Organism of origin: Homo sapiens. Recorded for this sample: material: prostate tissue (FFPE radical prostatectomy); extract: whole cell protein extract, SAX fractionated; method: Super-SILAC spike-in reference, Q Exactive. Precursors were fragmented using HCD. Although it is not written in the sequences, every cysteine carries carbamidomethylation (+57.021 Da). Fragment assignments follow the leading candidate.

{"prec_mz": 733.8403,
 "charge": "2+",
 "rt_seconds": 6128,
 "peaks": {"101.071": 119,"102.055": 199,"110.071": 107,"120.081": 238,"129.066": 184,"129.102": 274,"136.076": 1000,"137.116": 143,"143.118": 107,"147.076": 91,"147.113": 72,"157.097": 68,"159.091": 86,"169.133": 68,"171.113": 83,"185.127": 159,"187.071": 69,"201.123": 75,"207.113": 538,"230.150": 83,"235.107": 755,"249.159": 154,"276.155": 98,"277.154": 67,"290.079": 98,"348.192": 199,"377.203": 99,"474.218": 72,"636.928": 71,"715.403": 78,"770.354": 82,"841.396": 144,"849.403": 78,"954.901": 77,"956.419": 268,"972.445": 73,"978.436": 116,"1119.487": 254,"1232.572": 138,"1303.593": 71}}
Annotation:
- 136.076: immonium Y
- 235.107: b2
- 207.113: a2
- 956.419: y8
- 1119.487: y9
- 102.055: immonium E
- 348.192: b3
- 185.127: int(AL)
- 249.159: int(LY-CO)
- 841.396: y7
- 1232.572: y10
- 377.203: y3
- 276.155: y2
- 230.150: int(TK)
- 770.354: y6
- 1303.593: y11
- 187.071: int(DA)
- 277.154: int(LY)
ID: YALYDATYETKE
ID confidence: almost certain
Elemental formula: C67H95N13O24; Theoretical neutral mass: 1465.6613 Da; Matched intensity: 65%; Bond coverage: 8 of 11; Observed mass: 1465.666 Da